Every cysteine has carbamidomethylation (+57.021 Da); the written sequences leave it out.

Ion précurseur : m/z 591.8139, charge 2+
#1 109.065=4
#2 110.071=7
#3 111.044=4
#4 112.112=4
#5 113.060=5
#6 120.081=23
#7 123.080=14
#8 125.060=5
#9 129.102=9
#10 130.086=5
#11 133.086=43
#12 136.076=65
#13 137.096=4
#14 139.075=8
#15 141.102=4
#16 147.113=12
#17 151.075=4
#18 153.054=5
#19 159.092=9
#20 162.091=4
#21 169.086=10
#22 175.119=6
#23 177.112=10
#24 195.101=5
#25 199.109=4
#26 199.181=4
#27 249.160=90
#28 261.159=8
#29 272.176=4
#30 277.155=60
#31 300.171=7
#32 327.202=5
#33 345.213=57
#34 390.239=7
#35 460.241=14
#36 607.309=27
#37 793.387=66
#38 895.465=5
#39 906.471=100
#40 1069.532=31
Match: IYLWFDPTK (99%)
Molecular formula: C60H83N11O14
Monoisotopic mass: 1181.6121 Da
Error: +1.0 ppm
Explained intensity: 78%
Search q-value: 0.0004
Fragment annotation:
120.081  imm F
129.102  y1-H2O
130.086  y1-NH3
136.076  imm Y
147.113  y1
159.092  imm W
199.109  int. PT
249.160  a2
272.176  int. LW-CO
277.155  b2
300.171  int. LW
327.202  y3-H2O
345.213  y3
390.239  b3
460.241  y4
607.309  y5
793.387  y6
906.471  y7
1069.532  y8

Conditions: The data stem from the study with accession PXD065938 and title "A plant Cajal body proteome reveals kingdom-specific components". The sample comes from Nicotiana benthamiana. The sample: material: leaf nuclear fractions and isolated Cajal bodies; extract: fluorescence-activated sorted nuclei and particles, crosslink reversed; method: label-free, Orbitrap Exploris 480, top20 HCD; pooled peak list. The digestion used trypsin. These are deconvoluted peaks, so an ion of higher charge, the precursor included, can appear at its 1+ m/z.